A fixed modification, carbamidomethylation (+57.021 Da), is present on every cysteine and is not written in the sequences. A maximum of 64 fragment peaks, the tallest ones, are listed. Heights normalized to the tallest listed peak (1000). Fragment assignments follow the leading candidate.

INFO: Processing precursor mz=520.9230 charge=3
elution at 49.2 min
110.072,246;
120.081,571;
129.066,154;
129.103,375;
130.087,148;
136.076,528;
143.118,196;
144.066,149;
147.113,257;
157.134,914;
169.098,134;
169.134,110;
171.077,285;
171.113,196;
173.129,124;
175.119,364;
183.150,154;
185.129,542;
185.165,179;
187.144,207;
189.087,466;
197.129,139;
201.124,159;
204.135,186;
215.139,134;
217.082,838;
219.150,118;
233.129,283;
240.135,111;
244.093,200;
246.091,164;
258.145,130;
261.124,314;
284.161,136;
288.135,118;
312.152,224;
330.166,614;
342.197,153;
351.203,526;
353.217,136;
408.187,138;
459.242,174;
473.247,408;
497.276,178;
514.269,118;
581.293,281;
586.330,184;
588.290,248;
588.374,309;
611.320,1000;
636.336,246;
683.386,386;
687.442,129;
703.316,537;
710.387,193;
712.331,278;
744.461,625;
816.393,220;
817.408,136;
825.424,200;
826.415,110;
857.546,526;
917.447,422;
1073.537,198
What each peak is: 175.12 (y1+ +R) | 459.24 (y3+ +FH) | 588.29 (y4+ +E) | 703.32 (y5+ +D) | 816.39 (y6+ +I) | 917.45 (y7+ +T) | 1073.54 (y9+ +GV) | 246.09 (b2+ +MN) | 110.07 (imm(H)) | 120.08 (imm(F))
Interpretation: MNELGVTIDEFHR
How sure: confident
Precursor mass error: +4.4 ppm
Intensity explained: 17%
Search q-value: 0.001
Order not fixed by the main ion series: M1-N2, E3-L4, G5-V6, F11-H12
Further peaks fit a co-eluting peptide: TDLVPYFGK (2+, m/z 520.28): 147.11 (y1+) | 204.14 (y2+) | 217.08 (b2+) | 330.17 (b3+) | 351.20 (y3+) | 514.27 (y4+) | 611.32 (y5+) | 710.39 (y6+)

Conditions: The sample was digested using trypsin. Fragmented using HCD.